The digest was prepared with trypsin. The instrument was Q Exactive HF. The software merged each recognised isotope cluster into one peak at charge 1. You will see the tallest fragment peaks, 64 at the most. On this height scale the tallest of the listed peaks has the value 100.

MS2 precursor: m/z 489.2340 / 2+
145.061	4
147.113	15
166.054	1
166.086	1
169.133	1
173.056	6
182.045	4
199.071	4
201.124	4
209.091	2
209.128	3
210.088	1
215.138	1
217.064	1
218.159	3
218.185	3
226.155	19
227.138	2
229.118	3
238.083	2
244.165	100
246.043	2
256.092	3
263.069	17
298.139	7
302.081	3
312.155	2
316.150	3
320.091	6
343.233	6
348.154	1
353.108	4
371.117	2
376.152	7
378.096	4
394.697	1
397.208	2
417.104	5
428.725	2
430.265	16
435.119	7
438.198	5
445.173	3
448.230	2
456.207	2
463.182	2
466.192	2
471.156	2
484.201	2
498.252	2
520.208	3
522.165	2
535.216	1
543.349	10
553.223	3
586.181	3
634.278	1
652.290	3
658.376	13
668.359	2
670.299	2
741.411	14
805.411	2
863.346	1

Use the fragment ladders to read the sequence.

For precursor m/z 489.2340 and charge 2+: neutral mass 976.453 Da.

y ions, from the C-terminus, starting at water plus a proton (19.018):
y1 147.113: +128.095 = K
y2 244.165: +97.052 = P
y3 343.233: +99.068 = V
y4 430.265: +87.032 = S
y5 543.349: +113.084 = L/I
y6 658.376: +115.027 = D
y7 805.411: +147.035 = M(+15.99)
How far from the last y ion to MH+? 172.05 = a gap consistent with D + G

b-ion series, N-terminus onward, starting at 1.007 (a proton):
b2 173.056: +172.049 = a gap consistent with D + G
b3 320.091: +147.035 = M(+15.99)
b4 435.119: +115.028 = D

These steps get as far as [172.049 Da]M[Oxidation]DLSVPK, leaving the gaps open. Each L may be isoleucine.

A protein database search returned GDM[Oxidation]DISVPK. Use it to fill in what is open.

172.049 Da is GD, whose residues add up to 172.048.
Its calculated mass is 976.454 Da, and the precursor gives 976.453.

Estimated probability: 99%
Fragment ions:
244.165 y2
226.155 y2-H2O
263.069 internal-DM[Oxidation]
430.265 y4
147.113 y1
741.411 y7-CH4SO
658.376 y6
543.349 y5
376.152 internal-M[Oxidation]DI
298.139 internal-DIS-H2O
435.119 b4
320.091 b3
173.056 b2
343.233 y3
417.104 b4-H2O
145.061 a2
378.096 internal-DM[Oxidation]D
201.124 internal-IS
256.092 b3-CH4SO
316.150 internal-DIS
229.118 internal-DI
302.081 b3-H2O
805.411 y7
371.117 b4-CH4SO
227.138 y2-NH3
484.201 b5-CH4SO
463.182 internal-M[Oxidation]DIS
670.299 b7-CH4SO
394.697 y7-NH3++